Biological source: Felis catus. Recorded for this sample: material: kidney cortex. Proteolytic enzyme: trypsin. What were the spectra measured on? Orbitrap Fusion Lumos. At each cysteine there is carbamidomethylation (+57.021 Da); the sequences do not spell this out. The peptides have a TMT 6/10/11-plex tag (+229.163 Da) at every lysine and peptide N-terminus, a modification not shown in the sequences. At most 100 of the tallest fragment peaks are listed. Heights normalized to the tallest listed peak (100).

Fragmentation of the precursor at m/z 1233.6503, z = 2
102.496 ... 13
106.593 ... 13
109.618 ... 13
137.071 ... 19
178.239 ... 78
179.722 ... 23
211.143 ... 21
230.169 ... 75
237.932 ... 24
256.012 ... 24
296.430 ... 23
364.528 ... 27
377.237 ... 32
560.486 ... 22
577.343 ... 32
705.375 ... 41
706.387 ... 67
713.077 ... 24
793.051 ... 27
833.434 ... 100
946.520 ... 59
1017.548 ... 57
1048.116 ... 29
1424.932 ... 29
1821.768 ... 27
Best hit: FAQEQIAPLVSTMDENSK (prob. 90%)
PTMs: only the fixed ones
Elemental formula: C102[13C]8H178N24[15N]2O35S
Precursor error: -0.7 ppm
Explained intensity: 54%
Bonds covered: 7 of 17
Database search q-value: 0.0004
Neutral mass: 2465.286 Da
Peak identities:
| m/z | ion |
|---|---|
| 577.343 | y(3) +NSK |
| 706.387 | y(4) +E |
| 377.237 | b(1) +F |
| 705.375 | b(4) +AQE |
| 833.434 | b(5) +Q |
| 946.520 | b(6) +I |
| 1017.548 | b(7) +A |
| 211.143 | internal PL |
| 230.169 | intact tag |